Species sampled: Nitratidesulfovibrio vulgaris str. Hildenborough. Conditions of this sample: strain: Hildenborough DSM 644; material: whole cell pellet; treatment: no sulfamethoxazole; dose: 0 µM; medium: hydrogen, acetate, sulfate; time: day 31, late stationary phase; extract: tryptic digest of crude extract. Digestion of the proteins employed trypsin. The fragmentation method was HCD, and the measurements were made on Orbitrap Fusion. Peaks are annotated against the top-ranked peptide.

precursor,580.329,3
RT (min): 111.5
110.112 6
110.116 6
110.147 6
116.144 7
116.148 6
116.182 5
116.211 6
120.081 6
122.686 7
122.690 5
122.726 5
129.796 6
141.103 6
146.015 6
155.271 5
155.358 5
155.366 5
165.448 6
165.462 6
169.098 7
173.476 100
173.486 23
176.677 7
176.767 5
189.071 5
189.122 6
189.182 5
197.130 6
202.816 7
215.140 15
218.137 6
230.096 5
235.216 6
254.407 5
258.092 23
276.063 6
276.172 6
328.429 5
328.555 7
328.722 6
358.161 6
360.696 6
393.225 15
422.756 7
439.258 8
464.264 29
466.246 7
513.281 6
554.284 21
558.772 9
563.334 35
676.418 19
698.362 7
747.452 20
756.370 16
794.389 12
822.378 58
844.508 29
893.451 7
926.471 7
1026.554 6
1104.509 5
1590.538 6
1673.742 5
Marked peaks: 393.225 y3 +FAR | 464.264 y4 +A | 563.334 y5 +V | 676.418 y6 +L | 747.452 y7 +A | 844.508 y8 +P | 422.756 y8(2+) | 439.258 b4 | 215.140 a2 | 358.161 internal IED | 554.284 internal PVIED | 120.081 immonium F
Sequence: ELPVIEDVPALVAFAR (90%)
Modifications: none; Formula: C81H131N19O23; Calculated monoisotopic mass: 1737.9665 Da; Backbone bonds with an ion: 7 of 15; Protein match: DUF4851 domain-containing protein (DVU_0659, Q72EB9); Residues: 191-206; Organism: Nitratidesulfovibrio vulgaris; Precursor neutral mass: 1737.965 Da; Residues the ladder does not order: E1-V4, I5-V8, F14-R16